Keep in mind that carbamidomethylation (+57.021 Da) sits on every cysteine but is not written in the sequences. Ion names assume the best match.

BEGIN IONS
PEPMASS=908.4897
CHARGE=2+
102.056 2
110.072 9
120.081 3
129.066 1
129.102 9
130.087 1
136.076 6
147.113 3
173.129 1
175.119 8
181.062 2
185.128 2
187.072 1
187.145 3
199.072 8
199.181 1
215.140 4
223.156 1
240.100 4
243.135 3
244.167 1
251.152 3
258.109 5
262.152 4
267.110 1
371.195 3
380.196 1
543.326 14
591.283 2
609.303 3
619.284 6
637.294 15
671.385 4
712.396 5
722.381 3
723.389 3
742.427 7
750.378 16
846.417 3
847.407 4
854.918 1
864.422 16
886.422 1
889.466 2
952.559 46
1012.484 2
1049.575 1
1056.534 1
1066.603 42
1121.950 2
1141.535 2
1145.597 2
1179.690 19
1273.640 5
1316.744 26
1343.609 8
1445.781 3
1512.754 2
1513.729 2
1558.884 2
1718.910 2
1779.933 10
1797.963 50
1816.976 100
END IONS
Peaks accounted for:
175.119 → y1 +R
262.152 → y2 +S
543.326 → y5 +PLA
671.385 → y6 +Q
742.427 → y7 +A
952.559 → y9 +PI
1066.603 → y10 +N
1179.690 → y11 +L
1316.744 → y12 +H
1445.781 → y13 +E
1558.884 → y14 +L
258.109 → b2 +EQ
371.195 → b3 +L
637.294 → b5 +EH
750.378 → b6 +L
864.422 → b7 +N
1145.597 → b10 +PIA
1049.575 → y10-NH3
240.100 → b2-H2O
619.284 → b5-H2O
846.417 → b7-H2O
102.056 → a1
609.303 → a5
722.381 → a6
185.128 → int. IA
215.140 → int. LE-CO
223.156 → int. HL-CO
243.135 → int. LE
251.152 → int. HL
267.110 → int. EH
380.196 → int. LEH
110.072 → H immonium
Match: EQLEHLNPIAQPLASR (prob. 99%)
Modifications: none
Calculated monoisotopic mass: 1814.9639 Da
Error: +0.5 ppm
Measured neutral mass: 1814.965 Da

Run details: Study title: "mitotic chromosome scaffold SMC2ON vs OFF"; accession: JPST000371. This sample is of Gallus gallus origin. Experimental condition: material: mitotic chromosome scaffold; silac mix: SMC2 on versus SMC2 off. The peptides result from digestion with trypsin. For these measurements the instrument was LTQ Orbitrap Velos.